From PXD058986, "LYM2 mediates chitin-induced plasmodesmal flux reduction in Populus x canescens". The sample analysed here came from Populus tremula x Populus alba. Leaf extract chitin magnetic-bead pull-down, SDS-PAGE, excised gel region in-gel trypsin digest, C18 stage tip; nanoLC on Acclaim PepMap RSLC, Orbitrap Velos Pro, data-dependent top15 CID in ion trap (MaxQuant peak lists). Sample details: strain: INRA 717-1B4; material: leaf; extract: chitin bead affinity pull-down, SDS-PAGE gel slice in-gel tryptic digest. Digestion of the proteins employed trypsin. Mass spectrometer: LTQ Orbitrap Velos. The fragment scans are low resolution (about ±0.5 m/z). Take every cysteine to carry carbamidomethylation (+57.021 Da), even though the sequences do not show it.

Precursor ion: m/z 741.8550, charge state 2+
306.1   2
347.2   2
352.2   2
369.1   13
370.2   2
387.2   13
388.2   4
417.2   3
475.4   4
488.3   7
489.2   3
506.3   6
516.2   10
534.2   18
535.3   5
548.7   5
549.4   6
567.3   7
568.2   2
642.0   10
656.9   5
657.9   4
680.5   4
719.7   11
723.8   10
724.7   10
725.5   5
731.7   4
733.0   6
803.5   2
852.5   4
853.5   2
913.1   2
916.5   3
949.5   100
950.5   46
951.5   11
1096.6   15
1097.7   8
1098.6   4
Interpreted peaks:
y3 +ATR: 347.2
y5 +GY: 567.3
y6 +L: 680.5
y8 +GD: 852.5
y9 +P: 949.5
y9++: 475.4
y10 +F: 1096.6
y11++ +W: 642.0
b3 +EAW: 387.2
b4 +F: 534.2
b8: 916.5
b3-H2O: 369.1
b4-H2O: 516.2
a4: 506.3
precursor-H2O++: 733.0
b3-H2O isotope: 370.2
b3 isotope: 388.2
b4 isotope: 535.3
y5 isotope: 568.2
y8 isotope: 853.5
y9 isotope: 950.5
y10 isotope: 1097.7
Sequence: EAWFPGDLGYATR, 99%
PTMs: none
Molecular formula: C69H95N17O20
Theoretical neutral mass: 1481.6939 Da
Bonds covered: 7 of 12
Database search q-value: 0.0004
Observed mass: 1481.695 Da
Order not fixed by the main ion series: E1-A2, G6-D7, G9-Y10, A11-R13